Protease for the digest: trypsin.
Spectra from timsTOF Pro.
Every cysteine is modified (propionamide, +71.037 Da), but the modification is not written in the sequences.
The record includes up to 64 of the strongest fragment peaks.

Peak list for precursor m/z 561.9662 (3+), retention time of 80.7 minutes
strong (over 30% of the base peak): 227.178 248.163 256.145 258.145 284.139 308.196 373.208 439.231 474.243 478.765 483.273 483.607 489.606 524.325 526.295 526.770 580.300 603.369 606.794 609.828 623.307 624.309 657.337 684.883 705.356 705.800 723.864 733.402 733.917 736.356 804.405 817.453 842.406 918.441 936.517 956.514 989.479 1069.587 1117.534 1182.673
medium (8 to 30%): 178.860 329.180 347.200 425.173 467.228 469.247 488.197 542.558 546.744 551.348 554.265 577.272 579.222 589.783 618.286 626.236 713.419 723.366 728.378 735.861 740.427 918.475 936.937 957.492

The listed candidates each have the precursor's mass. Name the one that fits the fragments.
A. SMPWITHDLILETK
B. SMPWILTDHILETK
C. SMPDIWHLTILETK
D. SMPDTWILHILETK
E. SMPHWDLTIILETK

B, i.e. SMPWILTDHILETK.

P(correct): 99%
Fragment matches: y2 (248.163); internal-LTDH (467.228); y8++ (478.765); y9-H2O++ (526.295); y5 (603.369); y11++ (684.883); b6 (728.378); y12++ (733.402); y6 (740.427); y8 (956.514); y9 (1069.587); y10 (1182.673)